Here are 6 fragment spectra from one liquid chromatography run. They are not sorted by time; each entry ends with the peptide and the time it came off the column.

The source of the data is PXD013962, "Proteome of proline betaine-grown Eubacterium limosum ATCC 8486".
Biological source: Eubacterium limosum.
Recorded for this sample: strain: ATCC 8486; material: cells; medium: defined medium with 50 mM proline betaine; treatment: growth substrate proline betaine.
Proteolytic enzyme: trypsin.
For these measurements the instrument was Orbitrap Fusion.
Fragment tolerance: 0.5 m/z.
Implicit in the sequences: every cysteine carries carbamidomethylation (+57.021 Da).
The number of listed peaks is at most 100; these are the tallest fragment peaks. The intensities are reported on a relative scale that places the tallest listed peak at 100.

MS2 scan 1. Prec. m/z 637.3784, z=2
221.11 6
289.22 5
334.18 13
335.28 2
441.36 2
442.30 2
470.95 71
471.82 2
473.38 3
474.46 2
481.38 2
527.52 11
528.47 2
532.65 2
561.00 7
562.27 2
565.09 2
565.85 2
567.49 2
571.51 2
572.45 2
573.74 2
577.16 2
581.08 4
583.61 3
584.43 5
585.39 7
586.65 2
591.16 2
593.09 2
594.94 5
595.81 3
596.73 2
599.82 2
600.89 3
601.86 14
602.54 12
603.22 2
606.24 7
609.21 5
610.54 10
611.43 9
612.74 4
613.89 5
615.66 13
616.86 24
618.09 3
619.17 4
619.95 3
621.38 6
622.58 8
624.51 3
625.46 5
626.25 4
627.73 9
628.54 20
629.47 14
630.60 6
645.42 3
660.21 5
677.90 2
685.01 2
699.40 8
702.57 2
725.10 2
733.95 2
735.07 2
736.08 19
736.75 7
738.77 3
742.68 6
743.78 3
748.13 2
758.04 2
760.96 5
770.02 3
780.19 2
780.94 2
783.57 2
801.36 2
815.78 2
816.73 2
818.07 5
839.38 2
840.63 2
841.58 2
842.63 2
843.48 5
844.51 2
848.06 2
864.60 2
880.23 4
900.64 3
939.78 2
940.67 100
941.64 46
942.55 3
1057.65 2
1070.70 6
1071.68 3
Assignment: YGIPTLGVVAVGK
Confidence in the match: very strong
Fragment matches: 221.11 b2; 334.18 b3; 470.95 y10^2+; 473.38 y5; 527.52 y11^2+; 572.45 y6; 628.54 precursor-18^2+; 629.47 y7; 630.60 y7 iso1; 645.42 b6; 900.64 b9; 940.67 y10; 941.64 y10 iso1; 1070.70 b11; 1071.68 b11 iso1
RT (min): 31.5

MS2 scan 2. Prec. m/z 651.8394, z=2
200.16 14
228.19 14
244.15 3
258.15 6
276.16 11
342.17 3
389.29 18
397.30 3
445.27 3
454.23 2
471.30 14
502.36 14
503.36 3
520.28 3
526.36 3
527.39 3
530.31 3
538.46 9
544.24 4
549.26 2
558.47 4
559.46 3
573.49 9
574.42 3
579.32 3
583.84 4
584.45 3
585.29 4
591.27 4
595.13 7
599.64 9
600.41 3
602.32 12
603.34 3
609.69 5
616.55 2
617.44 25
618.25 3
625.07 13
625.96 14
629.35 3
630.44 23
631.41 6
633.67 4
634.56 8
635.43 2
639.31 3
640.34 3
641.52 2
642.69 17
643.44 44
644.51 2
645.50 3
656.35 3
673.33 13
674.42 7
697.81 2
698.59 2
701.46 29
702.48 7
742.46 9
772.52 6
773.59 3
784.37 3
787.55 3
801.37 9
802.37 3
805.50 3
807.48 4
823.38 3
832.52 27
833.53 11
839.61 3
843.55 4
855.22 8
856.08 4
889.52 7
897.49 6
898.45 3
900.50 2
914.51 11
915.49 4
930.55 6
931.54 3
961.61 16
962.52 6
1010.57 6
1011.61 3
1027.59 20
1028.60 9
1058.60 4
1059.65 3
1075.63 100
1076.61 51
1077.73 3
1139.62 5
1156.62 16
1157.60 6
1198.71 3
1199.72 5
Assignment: NINEMAQILEK
Confidence in the match: very strong
Fragment matches: 200.16 a2; 228.19 b2; 258.15 y2-18; 276.16 y2; 342.17 b3; 389.29 y3; 454.23 b4-17; 471.30 b4; 502.36 y4; 503.36 y4 iso1; 538.46 y9^2+; 585.29 b5-17; 602.32 b5; 603.34 b5 iso1; 630.44 y5; 631.41 y5 iso1; 642.69 precursor-18^2+; 656.35 b6-17; 673.33 b6; 674.42 b6 iso1; 701.46 y6; 702.48 y6 iso1; 784.37 b7-17; 801.37 b7; 802.37 b7 iso1; 832.52 y7; 833.53 y7 iso1; 897.49 b8-17; 898.45 b8-17 iso1; 914.51 b8; 915.49 b8 iso1; 961.61 y8; 962.52 y8 iso1; 1010.57 b9-17; 1011.61 b9-17 iso1; 1027.59 b9; 1028.60 b9 iso1; 1058.60 y9-17; 1059.65 y9-17 iso1; 1075.63 y9; 1076.61 y9 iso1; 1139.62 b10-17; 1156.62 b10; 1157.60 b10 iso1
RT (min): 29.4

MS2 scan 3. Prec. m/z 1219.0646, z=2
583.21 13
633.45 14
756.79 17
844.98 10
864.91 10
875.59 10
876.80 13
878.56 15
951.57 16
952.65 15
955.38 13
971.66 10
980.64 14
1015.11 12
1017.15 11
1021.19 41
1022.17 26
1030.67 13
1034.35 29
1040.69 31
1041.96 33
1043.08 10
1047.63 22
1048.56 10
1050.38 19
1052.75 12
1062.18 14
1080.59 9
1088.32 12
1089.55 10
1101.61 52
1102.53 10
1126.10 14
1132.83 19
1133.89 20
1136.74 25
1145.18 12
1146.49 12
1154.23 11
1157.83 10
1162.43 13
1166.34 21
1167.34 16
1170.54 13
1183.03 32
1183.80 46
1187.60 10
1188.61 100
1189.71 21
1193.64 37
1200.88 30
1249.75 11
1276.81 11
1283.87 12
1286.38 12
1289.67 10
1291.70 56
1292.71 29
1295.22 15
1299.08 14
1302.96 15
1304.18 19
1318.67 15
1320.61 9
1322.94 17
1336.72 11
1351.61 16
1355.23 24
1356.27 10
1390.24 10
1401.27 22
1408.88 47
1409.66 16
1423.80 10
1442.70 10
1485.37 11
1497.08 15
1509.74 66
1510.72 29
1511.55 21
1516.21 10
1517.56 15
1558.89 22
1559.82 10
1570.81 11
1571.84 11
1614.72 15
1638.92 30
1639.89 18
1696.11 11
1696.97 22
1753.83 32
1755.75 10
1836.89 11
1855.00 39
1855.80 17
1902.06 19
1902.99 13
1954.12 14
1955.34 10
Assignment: LQEIVTDETGYSPELESMMHK
Confidence in the match: very strong
Fragment matches: 633.45 y5; 875.59 y7; 1101.61 y9; 1102.53 y9 iso1; 1188.61 y10; 1189.71 y10 iso1; 1249.75 b11; 1318.67 b12-18; 1336.72 b12; 1351.61 y11; 1408.88 y12; 1509.74 y13; 1510.72 y13 iso1; 1638.92 y14; 1639.89 y14 iso1; 1753.83 y15; 1836.89 y16-18; 1855.00 y16; 1855.80 y16 iso1
RT (min): 30.7

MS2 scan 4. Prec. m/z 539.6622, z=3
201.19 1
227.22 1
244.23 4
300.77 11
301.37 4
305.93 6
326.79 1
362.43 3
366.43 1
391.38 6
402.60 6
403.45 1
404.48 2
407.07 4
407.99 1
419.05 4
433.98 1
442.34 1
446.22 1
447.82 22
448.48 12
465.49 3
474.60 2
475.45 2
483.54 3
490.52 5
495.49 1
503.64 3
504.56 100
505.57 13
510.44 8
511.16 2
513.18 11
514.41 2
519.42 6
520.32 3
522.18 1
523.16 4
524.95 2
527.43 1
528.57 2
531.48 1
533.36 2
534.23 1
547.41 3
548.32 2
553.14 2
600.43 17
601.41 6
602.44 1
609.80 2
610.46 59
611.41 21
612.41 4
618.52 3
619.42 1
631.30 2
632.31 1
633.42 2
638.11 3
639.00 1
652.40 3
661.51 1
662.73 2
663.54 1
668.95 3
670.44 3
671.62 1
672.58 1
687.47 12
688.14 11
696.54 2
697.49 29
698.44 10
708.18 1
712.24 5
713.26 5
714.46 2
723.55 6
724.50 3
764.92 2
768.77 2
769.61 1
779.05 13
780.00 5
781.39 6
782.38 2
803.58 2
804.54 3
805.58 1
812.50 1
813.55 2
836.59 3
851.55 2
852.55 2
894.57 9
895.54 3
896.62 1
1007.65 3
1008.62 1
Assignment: IRPDAVEILPGLVPK
Confidence in the match: very strong
Fragment matches: 244.23 y2; 362.43 y7^2+; 391.38 b7^2+; 447.82 b8^2+; 483.54 y9^2+; 504.56 b9^2+; 610.46 y6; 611.41 y6 iso1; 638.11 b12^2+; 652.40 b6; 687.47 b13^2+; 723.55 y7; 724.50 y7 iso1; 781.39 b7; 782.38 b7 iso1; 836.59 y8; 894.57 b8; 895.54 b8 iso1; 1007.65 b9; 1008.62 b9 iso1
RT (min): 31.2

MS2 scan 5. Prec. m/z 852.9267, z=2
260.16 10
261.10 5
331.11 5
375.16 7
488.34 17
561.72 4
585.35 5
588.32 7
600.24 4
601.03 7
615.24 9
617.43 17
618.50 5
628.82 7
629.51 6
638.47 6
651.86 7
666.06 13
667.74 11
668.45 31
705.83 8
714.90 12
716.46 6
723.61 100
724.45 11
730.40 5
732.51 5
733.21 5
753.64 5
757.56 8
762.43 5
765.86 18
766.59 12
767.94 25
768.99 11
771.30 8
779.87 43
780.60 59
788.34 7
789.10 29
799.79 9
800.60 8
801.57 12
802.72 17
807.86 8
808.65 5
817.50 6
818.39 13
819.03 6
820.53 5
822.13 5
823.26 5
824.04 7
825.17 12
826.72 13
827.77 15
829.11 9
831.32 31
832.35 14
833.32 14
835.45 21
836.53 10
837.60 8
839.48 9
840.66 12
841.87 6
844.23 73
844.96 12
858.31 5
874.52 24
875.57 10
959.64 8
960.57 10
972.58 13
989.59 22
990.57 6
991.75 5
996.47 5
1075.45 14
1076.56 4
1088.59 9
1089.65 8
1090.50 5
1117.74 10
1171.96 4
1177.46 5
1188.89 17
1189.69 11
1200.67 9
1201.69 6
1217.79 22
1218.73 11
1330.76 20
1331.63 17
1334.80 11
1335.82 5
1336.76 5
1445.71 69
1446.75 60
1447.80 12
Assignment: GLAEGCKDKEELDIK
Confidence in the match: very strong
Fragment matches: 260.16 y2; 375.16 y3; 488.34 y4; 588.32 b6; 617.43 y5; 618.50 y5 iso1; 666.06 b12^2+; 716.46 b7; 723.61 b13^2+ or y12-18^2+; 732.51 y12^2+; 767.94 y13^2+; 779.87 b14^2+; 831.32 b8; 832.35 b8 iso1; 844.23 precursor-18^2+; 874.52 y7; 875.57 y7 iso1; 959.64 b9; 972.58 y8-17; 989.59 y8; 990.57 y8 iso1; 1088.59 b10; 1117.74 y9; 1200.67 b11-17; 1201.69 b11-17 iso1; 1330.76 b12; 1331.63 b12 iso1; 1334.80 y11; 1335.82 y11 iso1; 1445.71 b13; 1446.75 b13 iso1
RT (min): 20.3

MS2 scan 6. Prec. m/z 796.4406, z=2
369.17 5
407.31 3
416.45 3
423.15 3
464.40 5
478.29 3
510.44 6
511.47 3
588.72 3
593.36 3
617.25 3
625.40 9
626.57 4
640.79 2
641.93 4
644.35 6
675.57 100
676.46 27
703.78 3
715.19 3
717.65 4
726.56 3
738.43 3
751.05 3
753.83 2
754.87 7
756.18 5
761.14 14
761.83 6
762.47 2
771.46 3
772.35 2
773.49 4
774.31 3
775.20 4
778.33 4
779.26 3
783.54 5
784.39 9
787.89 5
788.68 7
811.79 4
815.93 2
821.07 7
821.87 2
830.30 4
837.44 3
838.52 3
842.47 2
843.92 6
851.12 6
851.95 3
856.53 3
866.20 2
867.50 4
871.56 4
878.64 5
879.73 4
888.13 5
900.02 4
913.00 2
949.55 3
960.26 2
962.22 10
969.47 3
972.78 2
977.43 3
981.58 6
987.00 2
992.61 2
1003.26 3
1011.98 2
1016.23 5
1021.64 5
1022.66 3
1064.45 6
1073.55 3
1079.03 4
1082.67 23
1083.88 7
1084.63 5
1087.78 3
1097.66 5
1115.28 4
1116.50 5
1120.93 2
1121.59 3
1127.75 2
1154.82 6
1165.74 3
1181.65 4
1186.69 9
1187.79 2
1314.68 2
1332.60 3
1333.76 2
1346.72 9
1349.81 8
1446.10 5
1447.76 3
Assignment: ELPAVTDQIFAFLK
Confidence in the match: very strong
Fragment matches: 407.31 y3; 478.29 y4; 510.44 b5; 511.47 b5 iso1; 593.36 b6-18; 625.40 y5; 626.57 y5 iso1; 675.57 y12^2+; 726.56 b7; 738.43 y6; 837.44 b8-17; 949.55 b9-18; 981.58 y8; 1082.67 y9; 1097.66 b10-17; 1181.65 y10; 1314.68 b12-18; 1349.81 y12
RT (min): 40.3